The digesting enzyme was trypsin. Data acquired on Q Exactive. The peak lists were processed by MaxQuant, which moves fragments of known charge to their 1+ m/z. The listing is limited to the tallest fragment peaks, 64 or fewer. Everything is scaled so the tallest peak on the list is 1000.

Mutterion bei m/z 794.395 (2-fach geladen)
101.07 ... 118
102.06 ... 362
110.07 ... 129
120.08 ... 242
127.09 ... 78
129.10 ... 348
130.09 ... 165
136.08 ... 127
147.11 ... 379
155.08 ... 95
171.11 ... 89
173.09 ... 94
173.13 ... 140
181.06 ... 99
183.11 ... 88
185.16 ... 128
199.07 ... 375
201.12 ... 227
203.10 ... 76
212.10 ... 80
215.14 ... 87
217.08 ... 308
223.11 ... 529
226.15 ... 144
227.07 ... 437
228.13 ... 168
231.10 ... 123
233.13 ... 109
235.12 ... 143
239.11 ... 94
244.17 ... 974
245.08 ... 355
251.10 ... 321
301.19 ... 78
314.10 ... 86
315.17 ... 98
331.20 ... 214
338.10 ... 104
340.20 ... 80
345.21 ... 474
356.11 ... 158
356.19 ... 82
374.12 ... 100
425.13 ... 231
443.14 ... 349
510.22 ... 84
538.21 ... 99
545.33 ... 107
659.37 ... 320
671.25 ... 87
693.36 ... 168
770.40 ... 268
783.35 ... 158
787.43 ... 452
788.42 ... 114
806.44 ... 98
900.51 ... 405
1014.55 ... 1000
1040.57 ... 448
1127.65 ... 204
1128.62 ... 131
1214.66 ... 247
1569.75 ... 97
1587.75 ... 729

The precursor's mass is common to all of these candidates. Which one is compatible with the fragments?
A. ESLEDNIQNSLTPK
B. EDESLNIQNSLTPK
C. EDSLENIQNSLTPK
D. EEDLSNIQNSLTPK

B

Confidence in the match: 0.99
Labelled peaks: [(1014.55, "y(9)"), (244.17, "y(2)"), (345.21, "y(3)"), (787.43, "y(7)"), (227.07, "b(2)-H2O"), (900.51, "y(8)"), (147.11, "y(1)"), (102.06, "a(1)"), (245.08, "b(2)"), (443.14, "b(4)-H2O"), (129.10, "y(1)-H2O"), (659.37, "y(6)"), (217.08, "a(2)"), (770.40, "y(7)-NH3"), (1214.66, "y(11)"), (201.12, "int(SL)"), (1127.65, "y(10)"), (228.13, "int(LN)"), (130.09, "y(1)-NH3"), (356.11, "b(3)-H2O"), (783.35, "b(7)-H2O"), (226.15, "y(2)-H2O"), (173.13, "int(SL-CO)"), (101.07, "immonium Q"), (545.33, "y(5)"), (374.12, "b(3)"), (315.17, "int(SLN)"), (183.11, "int(SL-H2O)"), (215.14, "int(LT)"), (671.25, "b(6)-NH3"), (356.19, "int(NIQ)")]